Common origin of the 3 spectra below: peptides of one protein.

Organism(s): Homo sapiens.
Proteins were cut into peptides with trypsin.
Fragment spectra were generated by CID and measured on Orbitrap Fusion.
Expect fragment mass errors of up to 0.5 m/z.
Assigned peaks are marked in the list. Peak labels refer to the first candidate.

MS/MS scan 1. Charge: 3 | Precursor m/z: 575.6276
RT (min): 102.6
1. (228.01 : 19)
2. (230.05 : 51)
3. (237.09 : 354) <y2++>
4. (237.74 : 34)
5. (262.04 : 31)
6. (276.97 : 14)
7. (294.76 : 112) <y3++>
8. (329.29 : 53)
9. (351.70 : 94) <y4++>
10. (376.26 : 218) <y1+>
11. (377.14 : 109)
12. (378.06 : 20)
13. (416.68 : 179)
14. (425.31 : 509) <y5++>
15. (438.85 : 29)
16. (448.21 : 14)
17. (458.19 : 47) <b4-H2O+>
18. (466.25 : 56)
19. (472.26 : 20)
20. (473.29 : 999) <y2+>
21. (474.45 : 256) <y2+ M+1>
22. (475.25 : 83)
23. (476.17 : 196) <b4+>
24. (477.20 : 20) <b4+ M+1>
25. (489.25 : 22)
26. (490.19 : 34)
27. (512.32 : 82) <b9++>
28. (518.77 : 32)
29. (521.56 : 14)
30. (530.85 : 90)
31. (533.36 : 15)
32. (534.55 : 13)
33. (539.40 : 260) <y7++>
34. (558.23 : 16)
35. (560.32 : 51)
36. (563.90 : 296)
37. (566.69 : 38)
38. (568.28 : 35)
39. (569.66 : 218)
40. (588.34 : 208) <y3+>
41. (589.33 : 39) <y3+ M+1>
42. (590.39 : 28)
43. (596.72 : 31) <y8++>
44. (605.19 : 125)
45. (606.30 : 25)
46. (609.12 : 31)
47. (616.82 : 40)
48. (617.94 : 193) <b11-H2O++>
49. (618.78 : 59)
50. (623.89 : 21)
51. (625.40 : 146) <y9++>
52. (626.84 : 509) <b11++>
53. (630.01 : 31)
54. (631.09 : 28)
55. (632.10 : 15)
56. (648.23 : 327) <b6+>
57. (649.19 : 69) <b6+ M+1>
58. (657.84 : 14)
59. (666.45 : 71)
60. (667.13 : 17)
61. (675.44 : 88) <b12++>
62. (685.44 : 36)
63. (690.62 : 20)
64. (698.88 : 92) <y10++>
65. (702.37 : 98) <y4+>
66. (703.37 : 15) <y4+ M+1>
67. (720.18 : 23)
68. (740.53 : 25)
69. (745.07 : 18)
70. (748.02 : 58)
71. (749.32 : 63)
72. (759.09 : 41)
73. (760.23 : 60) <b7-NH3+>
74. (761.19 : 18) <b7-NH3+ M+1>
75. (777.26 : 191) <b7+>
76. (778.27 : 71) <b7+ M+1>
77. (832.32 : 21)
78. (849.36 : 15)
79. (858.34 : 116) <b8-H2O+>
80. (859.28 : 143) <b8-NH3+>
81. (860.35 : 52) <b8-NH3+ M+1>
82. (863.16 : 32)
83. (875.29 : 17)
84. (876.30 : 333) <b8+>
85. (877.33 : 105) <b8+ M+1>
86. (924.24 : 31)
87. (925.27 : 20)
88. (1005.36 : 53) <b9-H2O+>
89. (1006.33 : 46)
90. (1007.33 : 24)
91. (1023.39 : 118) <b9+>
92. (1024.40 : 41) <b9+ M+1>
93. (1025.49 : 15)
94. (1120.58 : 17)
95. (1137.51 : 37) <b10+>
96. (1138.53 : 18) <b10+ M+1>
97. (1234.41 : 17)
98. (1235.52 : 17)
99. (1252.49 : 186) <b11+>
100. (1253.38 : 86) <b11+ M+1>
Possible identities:
1. LNTFGDEVFNDPK[TMT6plex] (99%)

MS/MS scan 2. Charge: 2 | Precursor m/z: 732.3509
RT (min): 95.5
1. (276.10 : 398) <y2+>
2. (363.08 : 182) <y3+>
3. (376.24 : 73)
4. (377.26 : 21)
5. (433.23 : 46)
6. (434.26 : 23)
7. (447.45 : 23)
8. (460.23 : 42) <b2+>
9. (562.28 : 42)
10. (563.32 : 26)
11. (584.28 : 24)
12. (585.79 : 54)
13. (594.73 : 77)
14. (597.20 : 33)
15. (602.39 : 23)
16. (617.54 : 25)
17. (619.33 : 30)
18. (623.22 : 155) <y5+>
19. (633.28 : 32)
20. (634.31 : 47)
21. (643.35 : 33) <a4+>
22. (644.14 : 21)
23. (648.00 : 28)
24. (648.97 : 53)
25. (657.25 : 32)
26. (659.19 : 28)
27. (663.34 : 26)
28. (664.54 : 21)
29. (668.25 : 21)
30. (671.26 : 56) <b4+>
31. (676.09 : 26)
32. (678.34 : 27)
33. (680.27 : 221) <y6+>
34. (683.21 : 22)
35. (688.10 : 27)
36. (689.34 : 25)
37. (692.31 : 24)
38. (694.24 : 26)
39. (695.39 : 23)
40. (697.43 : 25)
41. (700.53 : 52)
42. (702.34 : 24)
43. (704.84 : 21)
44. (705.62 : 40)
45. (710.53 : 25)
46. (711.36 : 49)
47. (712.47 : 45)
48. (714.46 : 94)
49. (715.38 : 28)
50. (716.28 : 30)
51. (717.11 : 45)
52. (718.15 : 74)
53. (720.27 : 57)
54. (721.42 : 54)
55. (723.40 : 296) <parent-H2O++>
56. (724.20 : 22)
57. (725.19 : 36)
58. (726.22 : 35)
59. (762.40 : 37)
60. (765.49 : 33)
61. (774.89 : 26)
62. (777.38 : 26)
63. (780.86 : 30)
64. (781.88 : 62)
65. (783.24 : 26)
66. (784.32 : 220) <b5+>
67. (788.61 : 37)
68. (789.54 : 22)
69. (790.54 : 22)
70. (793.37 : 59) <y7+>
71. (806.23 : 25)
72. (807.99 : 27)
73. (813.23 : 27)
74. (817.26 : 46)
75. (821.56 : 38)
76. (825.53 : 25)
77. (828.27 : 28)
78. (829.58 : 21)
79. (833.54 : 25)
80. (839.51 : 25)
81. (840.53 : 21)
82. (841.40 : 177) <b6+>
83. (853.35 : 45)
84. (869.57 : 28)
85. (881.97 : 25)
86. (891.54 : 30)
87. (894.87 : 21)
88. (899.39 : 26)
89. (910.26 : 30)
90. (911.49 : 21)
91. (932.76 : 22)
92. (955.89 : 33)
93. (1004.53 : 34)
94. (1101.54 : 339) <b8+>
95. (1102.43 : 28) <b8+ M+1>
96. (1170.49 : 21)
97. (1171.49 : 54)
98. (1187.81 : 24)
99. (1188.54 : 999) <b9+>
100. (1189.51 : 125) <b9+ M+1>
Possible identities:
1. [TMT6plex]-ETPNLGPYSPC[Carbamidomethyl] (90%)

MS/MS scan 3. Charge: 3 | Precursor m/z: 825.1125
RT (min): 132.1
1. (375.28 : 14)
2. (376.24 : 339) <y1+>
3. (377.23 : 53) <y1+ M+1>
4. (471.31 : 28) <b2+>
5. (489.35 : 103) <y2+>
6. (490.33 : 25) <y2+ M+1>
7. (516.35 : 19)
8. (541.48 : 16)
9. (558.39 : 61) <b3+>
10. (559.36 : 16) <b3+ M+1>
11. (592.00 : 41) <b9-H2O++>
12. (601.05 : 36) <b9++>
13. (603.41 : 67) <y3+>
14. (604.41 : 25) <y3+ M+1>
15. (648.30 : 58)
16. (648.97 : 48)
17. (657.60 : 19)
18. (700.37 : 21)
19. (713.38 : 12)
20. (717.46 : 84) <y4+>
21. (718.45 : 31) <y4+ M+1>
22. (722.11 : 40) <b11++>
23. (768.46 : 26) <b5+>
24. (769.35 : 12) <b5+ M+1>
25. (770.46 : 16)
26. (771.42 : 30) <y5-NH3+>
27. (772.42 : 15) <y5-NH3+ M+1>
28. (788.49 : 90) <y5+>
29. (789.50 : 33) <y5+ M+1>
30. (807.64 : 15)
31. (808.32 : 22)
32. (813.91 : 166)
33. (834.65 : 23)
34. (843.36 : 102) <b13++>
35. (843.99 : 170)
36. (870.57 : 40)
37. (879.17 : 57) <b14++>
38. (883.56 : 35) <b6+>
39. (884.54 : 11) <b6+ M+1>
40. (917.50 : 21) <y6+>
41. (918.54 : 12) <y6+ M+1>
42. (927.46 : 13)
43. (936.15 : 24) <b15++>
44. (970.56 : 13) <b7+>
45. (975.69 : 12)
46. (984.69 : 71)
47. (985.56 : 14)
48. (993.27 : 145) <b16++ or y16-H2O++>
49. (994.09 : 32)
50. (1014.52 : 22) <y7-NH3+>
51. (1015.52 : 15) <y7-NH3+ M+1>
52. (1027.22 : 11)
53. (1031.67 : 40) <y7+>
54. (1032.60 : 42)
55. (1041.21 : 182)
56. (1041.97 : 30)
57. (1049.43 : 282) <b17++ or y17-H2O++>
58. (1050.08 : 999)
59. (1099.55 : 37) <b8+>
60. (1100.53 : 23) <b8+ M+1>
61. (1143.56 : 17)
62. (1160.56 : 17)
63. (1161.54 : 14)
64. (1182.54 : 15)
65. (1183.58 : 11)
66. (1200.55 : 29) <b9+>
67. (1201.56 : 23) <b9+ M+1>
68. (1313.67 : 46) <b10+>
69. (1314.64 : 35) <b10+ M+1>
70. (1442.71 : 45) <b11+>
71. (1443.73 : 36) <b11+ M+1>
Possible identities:
1. [TMT6plex]-QLSPLDSETLENEANNIK[TMT6plex] (99%)

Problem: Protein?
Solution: Laminin subunit gamma-1 (LAMC1, P11047).